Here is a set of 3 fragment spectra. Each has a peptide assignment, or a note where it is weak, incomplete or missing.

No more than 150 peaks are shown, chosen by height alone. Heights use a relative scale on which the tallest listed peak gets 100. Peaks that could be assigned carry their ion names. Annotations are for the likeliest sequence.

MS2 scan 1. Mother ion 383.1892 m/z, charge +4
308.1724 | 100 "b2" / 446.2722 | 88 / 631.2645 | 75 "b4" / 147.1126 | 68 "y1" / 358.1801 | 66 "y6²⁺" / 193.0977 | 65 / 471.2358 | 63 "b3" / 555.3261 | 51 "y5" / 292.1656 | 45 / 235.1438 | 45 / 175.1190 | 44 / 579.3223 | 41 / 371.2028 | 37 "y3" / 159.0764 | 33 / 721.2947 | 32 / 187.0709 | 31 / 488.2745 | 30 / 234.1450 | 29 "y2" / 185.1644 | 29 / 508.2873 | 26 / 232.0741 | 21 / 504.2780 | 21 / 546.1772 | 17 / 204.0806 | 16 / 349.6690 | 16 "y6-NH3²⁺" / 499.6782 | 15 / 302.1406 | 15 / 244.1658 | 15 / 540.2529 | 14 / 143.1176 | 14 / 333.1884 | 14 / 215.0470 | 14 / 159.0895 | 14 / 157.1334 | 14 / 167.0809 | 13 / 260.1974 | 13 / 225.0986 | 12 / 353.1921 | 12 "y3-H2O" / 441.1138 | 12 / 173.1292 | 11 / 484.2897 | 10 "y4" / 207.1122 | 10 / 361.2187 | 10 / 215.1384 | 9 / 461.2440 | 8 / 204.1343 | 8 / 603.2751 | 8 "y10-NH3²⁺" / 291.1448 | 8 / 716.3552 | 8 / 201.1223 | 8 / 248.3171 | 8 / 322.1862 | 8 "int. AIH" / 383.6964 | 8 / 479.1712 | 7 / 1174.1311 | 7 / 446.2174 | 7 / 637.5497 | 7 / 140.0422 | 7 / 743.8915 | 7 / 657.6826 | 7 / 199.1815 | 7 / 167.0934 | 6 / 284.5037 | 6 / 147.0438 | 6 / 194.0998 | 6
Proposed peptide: LH(cam)YC(cam)IAC(cam)AIHSK (0.55); (cam)-LHYC(cam)IAC(cam)AIHSK (0.20)
The site of the modification is ambiguous.

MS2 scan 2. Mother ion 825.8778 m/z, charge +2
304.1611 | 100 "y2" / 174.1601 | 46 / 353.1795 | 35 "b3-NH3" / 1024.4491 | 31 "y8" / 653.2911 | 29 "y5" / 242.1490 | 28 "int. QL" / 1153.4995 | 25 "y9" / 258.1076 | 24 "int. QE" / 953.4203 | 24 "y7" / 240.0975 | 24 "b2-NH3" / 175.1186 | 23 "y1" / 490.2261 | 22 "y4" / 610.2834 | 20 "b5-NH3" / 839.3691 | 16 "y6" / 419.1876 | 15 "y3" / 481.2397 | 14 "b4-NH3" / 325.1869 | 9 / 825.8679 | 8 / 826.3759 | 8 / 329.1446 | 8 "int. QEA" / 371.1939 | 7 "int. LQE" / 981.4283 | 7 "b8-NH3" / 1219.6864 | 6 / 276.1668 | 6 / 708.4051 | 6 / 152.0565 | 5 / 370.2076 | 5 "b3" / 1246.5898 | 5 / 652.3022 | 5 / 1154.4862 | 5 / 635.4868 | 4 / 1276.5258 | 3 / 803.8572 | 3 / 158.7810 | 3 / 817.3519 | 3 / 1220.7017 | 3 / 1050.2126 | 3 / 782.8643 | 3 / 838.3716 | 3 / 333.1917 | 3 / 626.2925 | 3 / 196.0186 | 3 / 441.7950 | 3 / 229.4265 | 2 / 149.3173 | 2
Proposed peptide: QQLQEANWYAN(deam)ER (0.99)

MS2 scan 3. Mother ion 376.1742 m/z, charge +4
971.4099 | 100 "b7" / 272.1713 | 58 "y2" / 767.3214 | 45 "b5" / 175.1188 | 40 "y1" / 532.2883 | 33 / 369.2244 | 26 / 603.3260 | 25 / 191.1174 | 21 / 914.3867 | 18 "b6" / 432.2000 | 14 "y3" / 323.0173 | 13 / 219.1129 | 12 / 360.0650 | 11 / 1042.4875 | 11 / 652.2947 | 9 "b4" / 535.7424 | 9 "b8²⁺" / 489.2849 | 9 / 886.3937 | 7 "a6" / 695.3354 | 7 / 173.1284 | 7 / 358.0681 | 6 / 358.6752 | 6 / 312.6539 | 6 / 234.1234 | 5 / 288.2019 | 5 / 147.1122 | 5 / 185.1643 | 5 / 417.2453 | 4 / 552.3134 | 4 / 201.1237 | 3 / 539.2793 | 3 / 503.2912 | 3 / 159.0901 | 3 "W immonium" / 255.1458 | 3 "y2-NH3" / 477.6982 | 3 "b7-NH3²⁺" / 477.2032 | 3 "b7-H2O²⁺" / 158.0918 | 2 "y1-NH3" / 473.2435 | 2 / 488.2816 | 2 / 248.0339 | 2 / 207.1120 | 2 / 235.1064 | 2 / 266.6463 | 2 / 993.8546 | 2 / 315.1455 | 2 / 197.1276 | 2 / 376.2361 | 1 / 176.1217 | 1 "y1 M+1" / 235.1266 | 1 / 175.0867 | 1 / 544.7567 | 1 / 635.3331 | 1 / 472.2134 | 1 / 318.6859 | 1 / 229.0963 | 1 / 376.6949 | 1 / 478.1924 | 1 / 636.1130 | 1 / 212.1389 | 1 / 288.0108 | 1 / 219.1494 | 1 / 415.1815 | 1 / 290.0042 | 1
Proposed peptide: (cam)-WRDHDFGVC(cam)PR (0.65); WRDH(cam)DFGVC(cam)PR (0.10)
The site of the modification is ambiguous.

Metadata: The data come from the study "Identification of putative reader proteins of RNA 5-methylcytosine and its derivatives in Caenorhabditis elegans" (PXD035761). The sample material stems from Caenorhabditis elegans. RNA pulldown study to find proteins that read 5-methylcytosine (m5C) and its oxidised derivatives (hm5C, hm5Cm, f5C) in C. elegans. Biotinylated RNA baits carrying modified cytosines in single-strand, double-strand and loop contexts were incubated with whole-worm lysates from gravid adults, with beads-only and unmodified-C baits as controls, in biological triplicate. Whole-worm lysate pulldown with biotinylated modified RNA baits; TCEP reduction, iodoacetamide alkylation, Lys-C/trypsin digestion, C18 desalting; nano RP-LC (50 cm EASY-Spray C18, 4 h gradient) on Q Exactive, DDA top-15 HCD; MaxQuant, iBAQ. The enzyme used for digestion was trypsin. The mass spectrometer used for acquisition was Q Exactive. Charge deconvolution was applied to those fragments whose charge was readable.